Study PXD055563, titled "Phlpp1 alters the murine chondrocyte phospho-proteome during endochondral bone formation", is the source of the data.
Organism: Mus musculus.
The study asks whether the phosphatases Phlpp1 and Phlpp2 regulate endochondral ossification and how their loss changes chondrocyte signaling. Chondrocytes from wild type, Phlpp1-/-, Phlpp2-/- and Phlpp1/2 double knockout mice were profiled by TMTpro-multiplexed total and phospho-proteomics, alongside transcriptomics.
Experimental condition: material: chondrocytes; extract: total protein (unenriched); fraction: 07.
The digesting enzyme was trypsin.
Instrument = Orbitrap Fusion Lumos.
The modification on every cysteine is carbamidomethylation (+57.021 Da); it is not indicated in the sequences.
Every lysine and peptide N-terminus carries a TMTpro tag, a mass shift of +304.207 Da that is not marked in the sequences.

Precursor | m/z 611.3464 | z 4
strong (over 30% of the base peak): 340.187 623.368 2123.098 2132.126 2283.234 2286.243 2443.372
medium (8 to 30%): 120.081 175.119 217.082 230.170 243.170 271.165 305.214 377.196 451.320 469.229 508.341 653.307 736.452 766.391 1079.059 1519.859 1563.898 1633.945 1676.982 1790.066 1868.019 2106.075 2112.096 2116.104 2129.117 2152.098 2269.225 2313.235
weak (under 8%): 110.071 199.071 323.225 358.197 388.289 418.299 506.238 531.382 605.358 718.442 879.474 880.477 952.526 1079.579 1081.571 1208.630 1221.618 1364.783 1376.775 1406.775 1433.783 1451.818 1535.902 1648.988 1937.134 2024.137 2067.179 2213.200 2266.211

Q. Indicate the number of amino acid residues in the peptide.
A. 15 residues.

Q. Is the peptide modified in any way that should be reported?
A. No reportable modification.

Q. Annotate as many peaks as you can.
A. 175.119 [y1 +R], 377.196 [y3 +AM], 506.238 [y4 +E], 653.307 [y5 +F], 766.391 [y6 +L], 879.474 [y7 +L], 1208.630 [y10 +ESL], 1563.898 [b8], 1676.982 [b9 +L], 1790.066 [b10 +L], 1937.134 [b11 +F], 1433.783 [b7-NH3], 1535.902 [a8], 1648.988 [a9], 120.081 [imm(F)], 305.214 [intact tag]

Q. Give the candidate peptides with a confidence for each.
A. DRPKEESLLLFEAMR
Confidence: secure
Other contenders: none close